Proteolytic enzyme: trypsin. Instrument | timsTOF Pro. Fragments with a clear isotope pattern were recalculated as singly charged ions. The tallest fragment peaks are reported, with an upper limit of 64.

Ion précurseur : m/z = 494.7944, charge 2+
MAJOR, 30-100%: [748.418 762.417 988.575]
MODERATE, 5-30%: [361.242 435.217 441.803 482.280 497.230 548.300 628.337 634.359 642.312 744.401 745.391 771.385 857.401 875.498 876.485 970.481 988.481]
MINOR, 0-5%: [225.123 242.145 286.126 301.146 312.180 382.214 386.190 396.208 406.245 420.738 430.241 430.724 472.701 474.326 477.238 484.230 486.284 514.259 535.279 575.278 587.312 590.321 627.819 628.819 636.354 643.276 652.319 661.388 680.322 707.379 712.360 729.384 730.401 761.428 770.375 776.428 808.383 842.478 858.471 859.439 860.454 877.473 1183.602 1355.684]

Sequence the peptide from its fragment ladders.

Given a precursor m/z of 494.7944 and a charge of 2+, the neutral mass equals 987.574 Da.

y ions, from the C-terminus, starting at water plus a proton (19.018):
y(n) 361.242: +342.224 = an unassigned stretch
y(n) 474.326: +113.084 = L/I
y(n) 634.359: +160.033 = C(+57.02)
y(n) 762.417: +128.058 = Q
y(n) 875.498: +113.081 = L/I
End of the y ladder to MH+: 113.08 = L/I

b ladder (N-terminus first), start = proton (1.007):
b(n) 628.337: +627.330 = an unassigned stretch
b(n) 842.478: +214.141 = possibly L/I + T
MH+ less water exceeds the last b ion by 128.09, corresponding to K

Reading, N- to C-terminus: LLQC(cam)L<214.141>K (unresolved stretches are given as masses). L is written for L/I.

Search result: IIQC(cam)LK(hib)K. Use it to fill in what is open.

Gap 214.141 -> K(hib) (214.132)
Peptide mass: 987.579 Da (calculated).

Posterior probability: 85%
Annotated peaks: y2 (361.242); y3 (474.326); precursor-NH3²⁺ (486.284); b5 (628.337); y4 (634.359); y5-NH3 (745.391); y5 (762.417); b6 (842.478); y6-NH3 (858.471); y6 (875.498); precursor (988.575)